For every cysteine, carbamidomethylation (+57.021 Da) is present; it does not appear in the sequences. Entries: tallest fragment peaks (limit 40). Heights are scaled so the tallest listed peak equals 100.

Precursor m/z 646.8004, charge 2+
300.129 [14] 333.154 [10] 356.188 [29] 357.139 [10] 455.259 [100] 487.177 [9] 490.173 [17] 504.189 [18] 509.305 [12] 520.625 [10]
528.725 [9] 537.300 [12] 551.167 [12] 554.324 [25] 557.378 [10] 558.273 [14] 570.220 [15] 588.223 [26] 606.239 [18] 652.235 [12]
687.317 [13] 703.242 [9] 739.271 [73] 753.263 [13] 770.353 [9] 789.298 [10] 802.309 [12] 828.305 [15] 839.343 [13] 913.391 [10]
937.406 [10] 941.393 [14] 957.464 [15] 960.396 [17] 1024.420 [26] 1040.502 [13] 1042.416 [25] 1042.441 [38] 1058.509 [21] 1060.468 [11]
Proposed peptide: NIQVVSGSDGTTD
Estimated probability: 99%
Other possibilities: none
Modified residues: none; Chemical formula: C51H85N15O24; Theoretical neutral mass: 1291.5892 Da; Explained intensity: 44%; Protein: TonB-dependent receptor (CCNA_03248, A0A0H3CB68); Position in protein: 668-680; Species: Caulobacter vibrioides; Residues the ladder does not order: N1-Q3, G7-G10, T12-D13
Marked peaks: 356.188 b3; 455.259 b4; 490.173 y5-H2O; 537.300 b5-NH3; 554.324 b5; 652.235 y7; 739.271 y8; 937.406 y10; 957.464 b10; 1040.502 b11-H2O; 1058.509 b11

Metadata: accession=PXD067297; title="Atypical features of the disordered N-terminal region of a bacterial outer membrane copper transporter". Biological source: Caulobacter vibrioides NA1000. Periplasmic/OM extraction with Zwittergent, FASP digestion with trypsin or trypsin/Glu-C, nanoElute C18 column, timsTOF Pro PASEF, Mascot search. Conditions of this sample: strain: NA1000; medium: PYE. Proteins were proteolysed with trypsin. Measurements were performed with timsTOF Pro as the instrument.